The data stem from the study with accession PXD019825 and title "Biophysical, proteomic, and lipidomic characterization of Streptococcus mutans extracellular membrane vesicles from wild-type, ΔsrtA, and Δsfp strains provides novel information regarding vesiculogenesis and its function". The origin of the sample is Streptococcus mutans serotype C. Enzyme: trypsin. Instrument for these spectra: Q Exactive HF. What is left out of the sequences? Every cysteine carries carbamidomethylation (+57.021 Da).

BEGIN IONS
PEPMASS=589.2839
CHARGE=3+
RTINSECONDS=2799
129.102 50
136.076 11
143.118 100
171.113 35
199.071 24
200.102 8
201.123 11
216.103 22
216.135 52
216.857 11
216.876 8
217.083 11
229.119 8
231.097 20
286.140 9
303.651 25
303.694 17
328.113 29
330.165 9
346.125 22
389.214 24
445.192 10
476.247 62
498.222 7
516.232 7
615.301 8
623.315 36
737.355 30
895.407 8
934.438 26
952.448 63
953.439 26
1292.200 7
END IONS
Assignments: 389.214 y4+, 476.247 y5+, 623.315 y6+, 737.355 y7+, 952.448 y10+, 171.113 b2+, 286.140 b3+, 516.232 b5+, 615.301 b6+, 129.102 y1-H2O+, 303.651 y6-NH3++, 934.438 y10-H2O+, 498.222 b5-H2O+, 143.118 a2+, 199.071 internal DT-H2O, 200.102 internal AQ, 201.123 internal LD-CO, 217.083 internal DT, 229.119 internal LD, 231.097 internal TE, 328.113 internal DTE-H2O, 330.165 internal LDT, 346.125 internal DTE, 445.192 internal DTEV
Potential peptides:
1. GLDTEVAQGGTNFSGGQK | confident, 99%
Mods: none
Monoisotopic mass: 1764.8279 Da
Error: +1.1 ppm
Share of listed intensity explained: 80%
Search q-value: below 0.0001
Source protein: ABC transporter ATP-binding protein (IGS65_003585, A0AAX1K4C0)
Taxon: Streptococcus mutans
Observed mass: 1764.830 Da
Order taken from the database: G1-L2, T4-E5, A7-Q8, G9-T11, G15-K18